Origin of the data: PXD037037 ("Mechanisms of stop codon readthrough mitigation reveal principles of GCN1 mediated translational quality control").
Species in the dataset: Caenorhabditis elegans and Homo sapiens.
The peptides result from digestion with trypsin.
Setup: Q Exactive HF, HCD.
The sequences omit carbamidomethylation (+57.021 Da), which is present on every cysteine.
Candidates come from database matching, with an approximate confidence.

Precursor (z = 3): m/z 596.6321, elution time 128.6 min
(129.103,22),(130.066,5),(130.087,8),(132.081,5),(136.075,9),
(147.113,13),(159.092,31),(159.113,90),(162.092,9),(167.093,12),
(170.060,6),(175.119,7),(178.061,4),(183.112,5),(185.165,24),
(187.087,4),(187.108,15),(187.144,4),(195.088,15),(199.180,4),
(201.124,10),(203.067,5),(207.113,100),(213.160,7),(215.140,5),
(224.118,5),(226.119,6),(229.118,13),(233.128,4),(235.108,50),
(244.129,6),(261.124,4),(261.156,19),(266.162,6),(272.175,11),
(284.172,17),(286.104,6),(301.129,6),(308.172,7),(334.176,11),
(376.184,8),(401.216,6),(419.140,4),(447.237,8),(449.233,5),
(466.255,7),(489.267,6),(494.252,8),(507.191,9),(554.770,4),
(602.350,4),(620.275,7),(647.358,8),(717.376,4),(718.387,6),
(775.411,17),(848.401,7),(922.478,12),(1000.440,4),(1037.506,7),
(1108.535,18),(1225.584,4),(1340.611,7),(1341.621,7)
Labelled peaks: {"129.103": "y_1-H2O", "130.087": "y_1-NH3", "136.075": "immonium Y", "147.113": "y_1", "159.092": "immonium W", "159.113": "a_2", "187.108": "b_2", "244.129": "y_2-NH3", "261.156": "y_2", "308.172": "internal IGH", "376.184": "y_3", "489.267": "y_4", "494.252": "internal WIGH", "507.191": "internal PYMD", "554.770": "y_9++", "602.350": "y_5", "620.275": "internal PYMDI", "717.376": "y_6", "1108.535": "y_9"}
Match: SVWIGHPYMDIIDNK
Confidence: firm, 99%
Close rivals: none in contention
Mods: none; Explained intensity: 37%; Bonds covered: 8 of 14; Organism: Caenorhabditis elegans; Neutral mass: 1786.874 Da